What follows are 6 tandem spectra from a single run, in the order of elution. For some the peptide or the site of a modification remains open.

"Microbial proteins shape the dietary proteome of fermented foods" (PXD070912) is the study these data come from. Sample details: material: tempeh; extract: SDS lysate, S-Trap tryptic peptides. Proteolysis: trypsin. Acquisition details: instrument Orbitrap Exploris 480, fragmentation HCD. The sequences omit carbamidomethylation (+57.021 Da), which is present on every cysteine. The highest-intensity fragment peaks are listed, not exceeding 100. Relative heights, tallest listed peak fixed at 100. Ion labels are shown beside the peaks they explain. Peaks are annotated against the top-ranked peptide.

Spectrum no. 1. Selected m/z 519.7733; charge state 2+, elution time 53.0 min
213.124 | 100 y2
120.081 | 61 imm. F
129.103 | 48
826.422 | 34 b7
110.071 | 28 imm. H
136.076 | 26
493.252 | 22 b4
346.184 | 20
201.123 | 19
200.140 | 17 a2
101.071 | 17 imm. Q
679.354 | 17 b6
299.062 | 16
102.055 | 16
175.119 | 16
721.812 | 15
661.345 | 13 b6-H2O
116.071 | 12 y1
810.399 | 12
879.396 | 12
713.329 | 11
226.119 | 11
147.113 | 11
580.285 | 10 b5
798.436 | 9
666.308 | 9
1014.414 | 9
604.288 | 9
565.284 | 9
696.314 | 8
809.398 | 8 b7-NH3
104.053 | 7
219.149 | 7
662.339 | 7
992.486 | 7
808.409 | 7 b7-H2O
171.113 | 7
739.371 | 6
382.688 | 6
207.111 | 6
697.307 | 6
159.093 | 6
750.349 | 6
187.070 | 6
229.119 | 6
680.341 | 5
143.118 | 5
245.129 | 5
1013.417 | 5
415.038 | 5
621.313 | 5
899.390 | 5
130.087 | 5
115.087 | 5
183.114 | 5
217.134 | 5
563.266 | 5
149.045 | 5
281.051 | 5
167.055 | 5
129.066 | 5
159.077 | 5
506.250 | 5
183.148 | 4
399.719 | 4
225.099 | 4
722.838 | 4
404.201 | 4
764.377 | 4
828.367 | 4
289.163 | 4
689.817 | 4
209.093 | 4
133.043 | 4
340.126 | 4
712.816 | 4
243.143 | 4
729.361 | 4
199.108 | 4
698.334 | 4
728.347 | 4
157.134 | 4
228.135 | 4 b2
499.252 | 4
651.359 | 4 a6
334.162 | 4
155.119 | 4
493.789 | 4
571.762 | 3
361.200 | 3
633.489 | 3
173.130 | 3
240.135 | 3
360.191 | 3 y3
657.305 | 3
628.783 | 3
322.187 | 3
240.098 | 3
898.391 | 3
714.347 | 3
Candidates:
* INQHSVFPP [99%]
Explained intensity: 38%
Termini: one end was not made by the enzyme

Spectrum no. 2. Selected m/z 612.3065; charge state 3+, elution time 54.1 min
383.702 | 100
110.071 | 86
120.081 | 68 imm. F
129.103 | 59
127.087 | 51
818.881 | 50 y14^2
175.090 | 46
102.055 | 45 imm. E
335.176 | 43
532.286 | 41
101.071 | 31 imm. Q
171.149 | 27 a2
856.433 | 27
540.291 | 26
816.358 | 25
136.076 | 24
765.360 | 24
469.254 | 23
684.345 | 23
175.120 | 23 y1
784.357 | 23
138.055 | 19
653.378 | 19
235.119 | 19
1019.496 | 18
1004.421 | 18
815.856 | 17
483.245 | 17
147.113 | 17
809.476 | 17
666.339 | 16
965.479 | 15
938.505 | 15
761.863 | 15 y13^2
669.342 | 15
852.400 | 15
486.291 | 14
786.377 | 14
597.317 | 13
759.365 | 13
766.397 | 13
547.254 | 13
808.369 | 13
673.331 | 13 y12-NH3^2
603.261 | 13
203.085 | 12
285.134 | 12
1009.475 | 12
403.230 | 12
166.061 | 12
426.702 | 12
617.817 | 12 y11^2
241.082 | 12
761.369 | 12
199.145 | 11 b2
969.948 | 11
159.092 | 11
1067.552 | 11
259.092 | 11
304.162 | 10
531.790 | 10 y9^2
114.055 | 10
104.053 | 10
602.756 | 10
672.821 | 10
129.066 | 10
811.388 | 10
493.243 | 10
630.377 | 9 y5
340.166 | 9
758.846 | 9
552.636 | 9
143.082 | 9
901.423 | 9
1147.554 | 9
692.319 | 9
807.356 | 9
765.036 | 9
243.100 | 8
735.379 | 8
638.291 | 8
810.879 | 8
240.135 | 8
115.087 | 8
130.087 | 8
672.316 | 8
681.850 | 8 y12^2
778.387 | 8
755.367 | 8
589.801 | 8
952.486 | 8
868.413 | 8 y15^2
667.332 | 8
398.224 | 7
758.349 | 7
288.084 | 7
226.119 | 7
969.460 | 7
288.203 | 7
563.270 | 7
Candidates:
* VVNCQGN(deam)AVFDGELRR [80%]

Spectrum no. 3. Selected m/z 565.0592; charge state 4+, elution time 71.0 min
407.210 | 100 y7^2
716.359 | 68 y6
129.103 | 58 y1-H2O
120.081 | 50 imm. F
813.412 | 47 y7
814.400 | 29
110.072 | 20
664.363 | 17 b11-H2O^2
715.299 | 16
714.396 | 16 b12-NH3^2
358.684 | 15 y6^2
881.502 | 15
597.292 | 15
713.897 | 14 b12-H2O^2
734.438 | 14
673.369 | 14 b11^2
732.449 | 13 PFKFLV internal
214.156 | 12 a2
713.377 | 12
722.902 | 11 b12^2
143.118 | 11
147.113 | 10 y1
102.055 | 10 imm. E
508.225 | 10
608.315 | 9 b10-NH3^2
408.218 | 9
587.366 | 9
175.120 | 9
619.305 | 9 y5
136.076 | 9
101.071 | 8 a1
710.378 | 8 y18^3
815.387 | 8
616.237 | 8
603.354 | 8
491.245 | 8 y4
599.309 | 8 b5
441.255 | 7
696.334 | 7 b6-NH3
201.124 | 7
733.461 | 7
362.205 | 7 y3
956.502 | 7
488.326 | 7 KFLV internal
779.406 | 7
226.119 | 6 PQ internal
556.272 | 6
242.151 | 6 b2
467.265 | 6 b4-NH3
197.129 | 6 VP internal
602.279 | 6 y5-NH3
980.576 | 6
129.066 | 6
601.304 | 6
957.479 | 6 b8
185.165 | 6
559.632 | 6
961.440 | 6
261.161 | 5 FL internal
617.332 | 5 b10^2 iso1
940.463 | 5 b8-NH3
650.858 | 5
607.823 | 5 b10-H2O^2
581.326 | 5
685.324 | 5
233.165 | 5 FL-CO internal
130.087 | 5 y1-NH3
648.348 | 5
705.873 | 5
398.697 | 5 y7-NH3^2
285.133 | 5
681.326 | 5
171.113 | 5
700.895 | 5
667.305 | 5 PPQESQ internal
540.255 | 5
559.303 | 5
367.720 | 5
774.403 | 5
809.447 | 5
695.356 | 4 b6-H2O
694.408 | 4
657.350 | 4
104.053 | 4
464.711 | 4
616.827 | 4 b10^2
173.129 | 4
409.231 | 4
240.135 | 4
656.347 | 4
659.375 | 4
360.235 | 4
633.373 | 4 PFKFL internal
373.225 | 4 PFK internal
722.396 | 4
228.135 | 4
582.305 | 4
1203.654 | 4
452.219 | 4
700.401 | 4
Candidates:
* QIKNN(deam)NPFKFLVPPQESQK [50%]
* QIKN(deam)NNPFKFLVPPQESQK [30%]
* QIKNNN(deam)PFKFLVPPQESQK [15%]
Localization is not certain.

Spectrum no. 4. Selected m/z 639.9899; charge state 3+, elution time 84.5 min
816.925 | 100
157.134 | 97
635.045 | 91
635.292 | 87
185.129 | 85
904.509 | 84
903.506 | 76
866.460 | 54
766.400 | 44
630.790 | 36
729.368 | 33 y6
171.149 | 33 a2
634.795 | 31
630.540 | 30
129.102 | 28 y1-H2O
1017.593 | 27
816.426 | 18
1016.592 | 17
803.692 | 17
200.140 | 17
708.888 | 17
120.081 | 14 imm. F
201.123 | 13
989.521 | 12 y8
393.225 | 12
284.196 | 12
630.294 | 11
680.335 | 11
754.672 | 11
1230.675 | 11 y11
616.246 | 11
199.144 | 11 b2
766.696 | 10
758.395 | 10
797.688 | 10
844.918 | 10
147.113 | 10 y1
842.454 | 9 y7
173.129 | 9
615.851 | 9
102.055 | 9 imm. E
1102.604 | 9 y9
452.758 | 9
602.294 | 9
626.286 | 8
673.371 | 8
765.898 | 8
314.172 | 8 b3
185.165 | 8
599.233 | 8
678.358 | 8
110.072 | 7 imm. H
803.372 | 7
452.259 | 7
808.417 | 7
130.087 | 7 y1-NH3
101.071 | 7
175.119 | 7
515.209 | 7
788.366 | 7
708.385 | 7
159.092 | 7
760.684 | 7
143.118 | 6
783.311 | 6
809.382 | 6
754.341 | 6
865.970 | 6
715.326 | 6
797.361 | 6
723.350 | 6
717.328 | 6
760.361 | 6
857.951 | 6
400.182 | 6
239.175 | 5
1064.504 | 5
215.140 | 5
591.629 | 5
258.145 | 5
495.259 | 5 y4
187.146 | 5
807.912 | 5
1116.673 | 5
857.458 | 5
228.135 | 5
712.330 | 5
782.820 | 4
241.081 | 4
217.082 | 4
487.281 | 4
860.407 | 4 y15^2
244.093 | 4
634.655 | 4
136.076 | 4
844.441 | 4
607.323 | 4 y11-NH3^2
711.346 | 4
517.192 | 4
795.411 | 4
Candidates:
* VVDMNEGALFLPHFNSK [90%]
Explained intensity: 14%
Termini: one end was not made by the enzyme

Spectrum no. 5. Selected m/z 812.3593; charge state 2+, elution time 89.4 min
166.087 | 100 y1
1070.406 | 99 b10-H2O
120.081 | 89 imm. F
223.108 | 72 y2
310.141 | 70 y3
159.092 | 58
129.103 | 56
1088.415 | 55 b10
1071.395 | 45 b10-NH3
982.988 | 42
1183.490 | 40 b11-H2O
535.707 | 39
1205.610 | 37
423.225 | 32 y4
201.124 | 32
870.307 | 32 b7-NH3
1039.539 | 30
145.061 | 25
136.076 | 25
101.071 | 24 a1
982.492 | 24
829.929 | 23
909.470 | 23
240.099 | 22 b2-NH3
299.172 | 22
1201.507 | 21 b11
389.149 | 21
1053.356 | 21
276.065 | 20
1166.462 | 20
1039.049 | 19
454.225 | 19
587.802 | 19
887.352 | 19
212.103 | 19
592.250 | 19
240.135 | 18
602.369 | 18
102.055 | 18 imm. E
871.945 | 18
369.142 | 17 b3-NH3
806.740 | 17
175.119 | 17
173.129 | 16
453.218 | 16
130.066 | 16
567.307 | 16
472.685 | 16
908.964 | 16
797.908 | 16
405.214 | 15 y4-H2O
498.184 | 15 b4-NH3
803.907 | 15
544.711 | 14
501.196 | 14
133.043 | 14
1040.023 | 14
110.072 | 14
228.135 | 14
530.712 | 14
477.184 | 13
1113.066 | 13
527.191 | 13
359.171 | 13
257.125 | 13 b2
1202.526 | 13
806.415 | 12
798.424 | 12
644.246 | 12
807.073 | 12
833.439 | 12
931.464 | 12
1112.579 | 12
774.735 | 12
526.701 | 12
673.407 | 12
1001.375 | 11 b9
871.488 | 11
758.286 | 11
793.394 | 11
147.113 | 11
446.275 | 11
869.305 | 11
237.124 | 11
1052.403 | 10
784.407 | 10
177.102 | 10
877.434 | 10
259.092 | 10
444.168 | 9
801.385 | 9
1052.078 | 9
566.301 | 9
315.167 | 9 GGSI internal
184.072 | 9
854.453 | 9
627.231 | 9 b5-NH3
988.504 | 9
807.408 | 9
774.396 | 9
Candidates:
* QQEEENEGGSILSGF [99%]
Explained intensity: 38%
Termini: one end was not made by the enzyme

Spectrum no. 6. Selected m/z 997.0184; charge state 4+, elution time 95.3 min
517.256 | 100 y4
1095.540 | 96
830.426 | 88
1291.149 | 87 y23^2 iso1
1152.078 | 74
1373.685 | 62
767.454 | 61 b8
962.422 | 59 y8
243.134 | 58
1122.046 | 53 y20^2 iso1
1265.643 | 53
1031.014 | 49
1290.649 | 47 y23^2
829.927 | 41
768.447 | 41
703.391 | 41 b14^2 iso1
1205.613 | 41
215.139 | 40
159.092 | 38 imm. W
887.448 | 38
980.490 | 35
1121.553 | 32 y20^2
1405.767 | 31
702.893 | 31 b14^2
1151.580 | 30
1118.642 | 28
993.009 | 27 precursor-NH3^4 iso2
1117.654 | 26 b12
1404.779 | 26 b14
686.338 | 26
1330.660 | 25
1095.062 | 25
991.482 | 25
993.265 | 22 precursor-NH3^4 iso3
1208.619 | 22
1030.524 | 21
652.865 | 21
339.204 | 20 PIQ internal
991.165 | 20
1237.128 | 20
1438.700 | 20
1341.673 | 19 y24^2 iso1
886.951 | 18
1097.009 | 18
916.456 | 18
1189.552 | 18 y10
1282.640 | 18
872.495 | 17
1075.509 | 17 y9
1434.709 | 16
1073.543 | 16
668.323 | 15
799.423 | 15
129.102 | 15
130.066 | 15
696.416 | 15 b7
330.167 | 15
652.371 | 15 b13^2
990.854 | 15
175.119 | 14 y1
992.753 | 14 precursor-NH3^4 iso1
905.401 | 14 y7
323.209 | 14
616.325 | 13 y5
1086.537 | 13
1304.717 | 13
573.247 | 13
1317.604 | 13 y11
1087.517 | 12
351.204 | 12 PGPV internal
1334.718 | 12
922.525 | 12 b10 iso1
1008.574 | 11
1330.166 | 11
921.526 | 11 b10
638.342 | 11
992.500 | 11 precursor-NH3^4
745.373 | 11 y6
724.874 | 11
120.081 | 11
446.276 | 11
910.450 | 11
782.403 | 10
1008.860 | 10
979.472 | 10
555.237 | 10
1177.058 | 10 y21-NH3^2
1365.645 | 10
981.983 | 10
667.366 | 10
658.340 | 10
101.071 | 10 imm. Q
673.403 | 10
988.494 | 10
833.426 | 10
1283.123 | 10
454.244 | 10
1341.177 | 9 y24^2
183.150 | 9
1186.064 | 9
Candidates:
* GIRVNGVAPGPVWTPIQPASKPAEMIQNLGCEVPMNR picked at isotope +1 [60%]
* GIRVNGVAPGPVWTPIQ(deam)PASKPAEMIQNLGCEVPMNR [25%]
The extra dalton could be deamidation or an isotope peak.